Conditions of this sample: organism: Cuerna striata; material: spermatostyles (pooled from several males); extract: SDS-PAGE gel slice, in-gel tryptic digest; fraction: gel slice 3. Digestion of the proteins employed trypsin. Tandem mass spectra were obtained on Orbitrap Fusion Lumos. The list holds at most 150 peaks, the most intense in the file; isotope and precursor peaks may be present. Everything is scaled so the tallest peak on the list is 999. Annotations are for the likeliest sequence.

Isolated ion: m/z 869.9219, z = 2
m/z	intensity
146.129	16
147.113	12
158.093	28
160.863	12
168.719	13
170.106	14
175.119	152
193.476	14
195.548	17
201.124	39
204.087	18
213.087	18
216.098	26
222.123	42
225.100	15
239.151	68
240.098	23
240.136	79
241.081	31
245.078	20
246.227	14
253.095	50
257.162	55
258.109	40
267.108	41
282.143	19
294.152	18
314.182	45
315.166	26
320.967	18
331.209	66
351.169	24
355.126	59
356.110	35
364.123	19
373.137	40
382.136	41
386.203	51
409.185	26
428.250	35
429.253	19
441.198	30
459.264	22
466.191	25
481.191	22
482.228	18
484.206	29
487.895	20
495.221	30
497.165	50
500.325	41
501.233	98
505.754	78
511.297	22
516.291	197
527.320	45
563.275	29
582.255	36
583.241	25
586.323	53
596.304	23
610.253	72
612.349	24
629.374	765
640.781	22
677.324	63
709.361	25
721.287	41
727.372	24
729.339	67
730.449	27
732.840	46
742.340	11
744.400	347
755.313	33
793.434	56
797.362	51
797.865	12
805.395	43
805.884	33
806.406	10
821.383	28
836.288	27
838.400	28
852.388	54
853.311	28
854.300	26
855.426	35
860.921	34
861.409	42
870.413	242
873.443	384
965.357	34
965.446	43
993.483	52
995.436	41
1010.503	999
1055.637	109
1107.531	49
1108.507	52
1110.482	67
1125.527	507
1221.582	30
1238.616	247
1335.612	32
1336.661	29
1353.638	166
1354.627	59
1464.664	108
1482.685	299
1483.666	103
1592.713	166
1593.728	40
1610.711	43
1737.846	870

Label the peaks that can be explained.
175.119 y1 +R, 331.209 y3 +GV, 459.264 y4 +Q, 516.291 y5 +G, 629.374 y6 +I, 744.400 y7 +D, 873.443 y8 +E, 1010.503 y9 +H, 505.754 y9(2+), 1125.527 y10 +D, 563.275 y10(2+), 1238.616 y11 +I, 1353.638 y12 +D, 677.324 y12(2+), 1482.685 y13 +E, 805.884 y14(2+) +Q, 257.162 b2 +KQ, 386.203 b3 +E, 501.233 b4 +D, 729.339 b6 +ID, 995.436 b8 +HE, 1110.482 b9 +D, 158.093 y1-NH3, 314.182 y3-NH3, 612.349 y6-NH3, 727.372 y7-NH3, 855.426 y8-H2O, 993.483 y9-NH3, 1107.531 y10-H2O, 1108.507 y10-NH3, 1221.582 y11-NH3, 1335.612 y12-H2O, 1464.664 y13-H2O, 732.840 y13-H2O(2+), 1592.713 y14-H2O, 797.362 y14-NH3(2+), 239.151 b2-H2O, 240.136 b2-NH3, 484.206 b4-NH3, 596.304 b5-H2O, 860.921 p-H2O(2+), 861.409 p-NH3(2+), 225.100 internal-DH-CO, 240.098 internal-QE-H2O, 245.078 internal-ED, 253.095 internal-DH, 258.109 internal-QE, 267.108 internal-HE, 355.126 internal-QED-H2O, 364.123 internal-DHE-H2O, 373.137 internal-QED, 382.136 internal-DHE, 495.221 internal-IDHE, 497.165 internal-DHED, 797.865 y14-NH3(2+) 13C, 1593.728 y14-H2O 13C

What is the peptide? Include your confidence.
- KQEDIDHEDIGQGVR (very strong)

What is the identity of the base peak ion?
The ion y9 gives the peak at m/z 1010.503; it corresponds to the last 9 residues (HEDIGQGVR), charge 1+.

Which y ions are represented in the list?
y1, y3, y4, y5, y6, y7, y8, y9, y10, y11, y12, y13 and y14.

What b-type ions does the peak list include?
b2, b3, b4, b6, b8 and b9.